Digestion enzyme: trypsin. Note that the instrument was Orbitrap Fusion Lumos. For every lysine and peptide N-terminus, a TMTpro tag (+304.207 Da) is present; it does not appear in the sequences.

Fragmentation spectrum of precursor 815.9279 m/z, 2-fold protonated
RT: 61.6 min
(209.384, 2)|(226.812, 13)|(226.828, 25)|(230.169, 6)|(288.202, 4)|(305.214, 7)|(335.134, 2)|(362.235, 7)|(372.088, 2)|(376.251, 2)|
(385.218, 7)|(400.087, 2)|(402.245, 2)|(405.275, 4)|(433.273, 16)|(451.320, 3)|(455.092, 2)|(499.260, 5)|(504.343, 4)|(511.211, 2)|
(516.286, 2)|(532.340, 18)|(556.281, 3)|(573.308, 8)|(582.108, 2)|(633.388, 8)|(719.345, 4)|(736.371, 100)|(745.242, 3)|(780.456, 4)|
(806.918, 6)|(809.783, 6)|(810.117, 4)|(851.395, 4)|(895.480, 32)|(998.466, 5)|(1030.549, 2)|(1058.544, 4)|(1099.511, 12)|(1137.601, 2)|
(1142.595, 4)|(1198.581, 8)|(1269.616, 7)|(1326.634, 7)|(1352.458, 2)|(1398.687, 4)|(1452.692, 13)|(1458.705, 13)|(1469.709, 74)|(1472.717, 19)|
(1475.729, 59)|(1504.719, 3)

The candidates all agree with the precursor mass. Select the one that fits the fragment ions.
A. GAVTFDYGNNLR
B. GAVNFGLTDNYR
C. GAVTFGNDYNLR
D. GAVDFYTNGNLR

A, which is GAVTFDYGNNLR. b and y ion matches: 17 for A, 6 for B, 12 for C and 10 for D.

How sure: 0.99
Peaks accounted for:
288.202  y2
305.214  cleaved tag
335.134  int(YGN)
362.235  b1
385.218  y3-NH3
402.245  y3
405.275  a2
433.273  b2
499.260  y4-NH3
504.343  a3
516.286  y4
532.340  b3
556.281  y5-NH3
573.308  y5
633.388  b4
719.345  y6-NH3
736.371  y6
780.456  b5
806.918  prec-H2O(2+)
851.395  y7
895.480  b6
998.466  y8
1030.549  a7
1058.544  b7
1099.511  y9
1198.581  y10
1269.616  y11
1326.634  b10-NH3